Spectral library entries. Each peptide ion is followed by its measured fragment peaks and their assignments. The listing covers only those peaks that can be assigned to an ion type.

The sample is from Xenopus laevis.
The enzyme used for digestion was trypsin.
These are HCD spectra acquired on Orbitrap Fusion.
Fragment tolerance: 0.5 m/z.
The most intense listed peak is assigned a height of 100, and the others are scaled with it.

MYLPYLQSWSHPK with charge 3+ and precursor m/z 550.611
129.14=45 <y1-H2O>
136.04=87 <imm(Y)>
147.09=33 <y1>
159.14=34 <imm(W)>
244.15=53 <y2>
267.10=100 <a2>
295.11=41 <b2>
371.22=13 <y6 2+>
381.29=12 <y3>
408.16=16 <b3>
468.21=21 <y4>
621.67=18 <y10 2+>
678.53=18 <y11 2+>
741.28=46 <y6>
742.40=21 <y6 M+1>
852.33=18 <y7-NH3>
869.44=28 <y7>
870.37=12 <y7 M+1>
982.42=41 <y8>
983.46=14 <y8 M+1>
1145.45=21 <y9>
1146.47=12 <y9 M+1>
1225.62=3 <y10-NH3>
1242.60=12 <y10>
1243.58=10 <y10 M+1>
Posterior probability: 99%

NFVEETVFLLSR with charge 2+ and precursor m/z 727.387
175.11=27 <y1>
234.08=88 <a2>
262.05=65 <b2 or y2>
343.20=15 <b3-H2O>
361.21=38 <b3>
362.22=11 <b3 M+1>
375.24=10 <y3>
488.29=11 <y4>
602.21=8 <b5-NH3>
635.40=30 <y5>
734.41=18 <y6>
835.55=31 <y7>
836.47=13 <y7 M+1>
947.46=17 <y8-NH3>
964.51=44 <y8>
965.41=17 <y8 M+1>
1075.52=18 <y9-H2O>
1076.59=9 <y9-H2O M+1>
1093.56=100 <y9>
1094.53=61 <y9 M+1>
1192.60=56 <y10>
1193.58=52 <y10 M+1>
Posterior probability: 99%

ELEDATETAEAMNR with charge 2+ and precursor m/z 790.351
175.11=33 <y1>
215.20=63 <a2>
225.13=28 <b2-H2O>
243.14=29 <b2>
354.22=21 <b3-H2O>
420.24=17 <y3>
469.21=24 <b4-H2O>
491.19=43 <y4>
540.20=18 <b5-H2O>
620.28=39 <y5>
691.31=42 <y6>
921.40=77 <y8>
922.32=26 <y8 M+1>
1004.40=25 <y9-H2O>
1022.45=100 <y9>
1023.37=45 <y9 M+1>
1093.48=46 <y10>
1094.53=23 <y10 M+1>
1190.44=14 <y11-H2O>
1208.47=59 <y11>
1209.51=29 <y11 M+1>
1337.54=27 <y12>
1338.55=24 <y12 M+1>
1377.58=19 <a13>
Posterior probability: 99%

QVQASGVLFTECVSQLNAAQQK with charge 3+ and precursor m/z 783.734
120.18=39 <imm(F)>
129.09=100 <y1-H2O>
147.17=37 <y1>
228.14=34 <b2>
275.25=28 <y2>
339.21=39 <b3-NH3>
385.24=24 <y3-H2O>
392.42=23 <b8 2+>
403.12=26 <y3>
410.33=18 <b4-NH3>
474.29=31 <y4>
497.14=25 <b5-NH3>
545.24=49 <y5>
642.29=34 <y6-NH3 or a7>
659.22=74 <y6>
670.21=63 <b7>
671.34=35 <b7 M+1>
766.38=28 <b8-NH3>
772.40=55 <y7>
900.45=29 <y8>
987.50=61 <y9>
988.52=39 <y9 M+1>
1189.49=19 <y11>
1318.67=12 <y12>
1362.81=16 <b13>
1560.64=7 <b15-NH3>
1566.82=6 <y14>
Posterior probability: 99%

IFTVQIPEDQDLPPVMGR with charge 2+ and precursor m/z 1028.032
233.16=7 <a2>
243.14=8 <b2-H2O>
261.09=8 <b2>
344.23=9 <b3-H2O>
362.16=8 <b3>
443.25=9 <b4-H2O>
461.32=6 <b4>
559.30=5 <y5>
571.29=8 <b5-H2O>
589.28=7 <b5>
639.33=4 <y6-NH3>
656.31=30 <y6>
657.44=12 <y6 M+1>
684.48=5 <b6-H2O>
702.38=9 <b6>
769.39=14 <y7>
770.30=5 <y7 M+1>
971.50=7 <y17 2+>
1353.68=100 <y12>
1354.69=69 <y12 M+1>
1466.68=8 <y13>
1467.72=8 <y13 M+1>
1594.75=6 <y14>
1595.74=5 <y14 M+1>
1674.92=1 <b15-H2O>
Posterior probability: 99%

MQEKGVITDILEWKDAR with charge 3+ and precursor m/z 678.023
159.19=34 <imm(W)>
175.13=38 <y1>
243.09=18 <b2-NH3>
246.16=100 <y2>
260.18=25 <b2>
361.16=19 <y3>
371.23=13 <b3-H2O>
389.12=16 <b3>
435.27=31 <b8-H2O 2+>
459.19=31 <y7 2+>
489.29=26 <y4>
499.20=19 <b4-H2O>
501.73=35 <b9 2+>
515.74=28 <y8 2+>
564.26=20 <y9-H2O 2+>
673.38=24 <b6>
675.25=49 <y5>
758.47=37 <y13 2+>
786.32=25 <b7>
804.35=57 <y6>
805.28=28 <y6 M+1>
822.75=45 <y14 2+>
893.99=29 <b15 2+>
917.44=44 <y7>
918.47=27 <y7 M+1>
1002.41=51 <b9>
1003.47=22 <b9 M+1>
1030.50=11 <y8>
1115.61=17 <b10>
1145.53=13 <y9>
1146.53=11 <y9 M+1>
1228.70=7 <b11>
1246.57=22 <y10>
1247.52=16 <y10 M+1>
1357.77=8 <b12>
1359.70=12 <y11>
1360.74=10 <y11 M+1>
1515.74=3 <y13>
Posterior probability: 99%